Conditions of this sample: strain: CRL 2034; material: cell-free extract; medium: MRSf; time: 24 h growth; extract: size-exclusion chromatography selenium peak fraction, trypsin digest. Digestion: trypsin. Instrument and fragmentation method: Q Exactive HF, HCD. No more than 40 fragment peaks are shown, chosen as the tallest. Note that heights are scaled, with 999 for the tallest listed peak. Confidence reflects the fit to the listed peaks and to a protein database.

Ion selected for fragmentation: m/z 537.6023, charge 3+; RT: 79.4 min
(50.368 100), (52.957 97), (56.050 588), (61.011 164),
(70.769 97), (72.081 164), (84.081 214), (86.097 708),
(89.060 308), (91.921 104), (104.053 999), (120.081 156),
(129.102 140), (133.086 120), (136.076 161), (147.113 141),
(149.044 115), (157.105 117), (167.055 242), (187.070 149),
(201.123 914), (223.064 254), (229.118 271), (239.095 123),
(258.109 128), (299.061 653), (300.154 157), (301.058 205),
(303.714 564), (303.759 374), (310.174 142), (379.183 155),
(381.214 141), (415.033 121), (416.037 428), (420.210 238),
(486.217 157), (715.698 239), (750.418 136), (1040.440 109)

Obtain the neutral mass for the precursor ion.
Mass (neutral) 1609.785 Da, computed as (m/z − 1.00728) × 3.

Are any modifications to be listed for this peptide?
No modification to report.

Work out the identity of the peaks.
{"y1": 147.113, "y2": 310.174, "y3": 381.214, "y7": 750.418, "b2": 229.118, "b3": 300.154, "b5": 486.217, "y1-H2O": 129.102, "a2": 201.123, "internal-ADA": 258.109, "immonium V": 72.081, "immonium K-NH3": 84.081, "immonium L/I": 86.097, "immonium M": 104.053, "immonium Y": 136.076}

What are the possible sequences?
DLADALMMAAQVAYK [very high, 99%]

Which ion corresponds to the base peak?
m/z 104.053 represents immonium M, namely the immonium ion of methionine.

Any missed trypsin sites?
No.